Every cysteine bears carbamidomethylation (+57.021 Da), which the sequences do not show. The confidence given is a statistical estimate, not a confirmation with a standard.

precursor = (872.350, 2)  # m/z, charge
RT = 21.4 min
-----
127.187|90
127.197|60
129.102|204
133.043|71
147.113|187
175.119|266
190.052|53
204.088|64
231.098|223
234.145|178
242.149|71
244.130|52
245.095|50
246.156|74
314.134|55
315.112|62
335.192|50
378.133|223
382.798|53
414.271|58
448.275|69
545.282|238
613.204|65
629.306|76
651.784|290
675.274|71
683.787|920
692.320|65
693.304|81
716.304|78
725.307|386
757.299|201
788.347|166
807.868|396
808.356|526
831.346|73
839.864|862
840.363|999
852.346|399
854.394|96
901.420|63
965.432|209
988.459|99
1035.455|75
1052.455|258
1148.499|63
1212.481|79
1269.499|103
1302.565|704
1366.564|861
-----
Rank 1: TEM[Oxidation]PGCSLCM[Oxidation]GNQAR
Confidence: very high
Modified residues: oxidation on M3 and oxidation on M10 | Chemical formula: C65H110N22O26S4 | Calculated monoisotopic mass: 1742.6844 Da | Observed mass: 1742.685 Da
Peak labels: 133.043 -> imm C(cam), 175.119 -> y1, 231.098 -> b2, 246.156 -> y2, 314.134 -> b3-CH4SO, 315.112 -> PGC internal, 378.133 -> b3, 545.282 -> y5, 651.784 -> y12-CH4SO++, 675.274 -> y12-NH3++, 683.787 -> y12++, 692.320 -> y6, 725.307 -> y13-CH4SO++, 757.299 -> y13++, 788.347 -> y7-CH4SO, 852.346 -> y7, 965.432 -> y8, 988.459 -> y9-CH4SO, 1052.455 -> y9, 1148.499 -> y10-CH4SO, 1212.481 -> y10, 1269.499 -> y11, 1302.565 -> y12-CH4SO, 1366.564 -> y12

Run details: The proteins underwent trypsin digestion. Fragmentation method: HCD.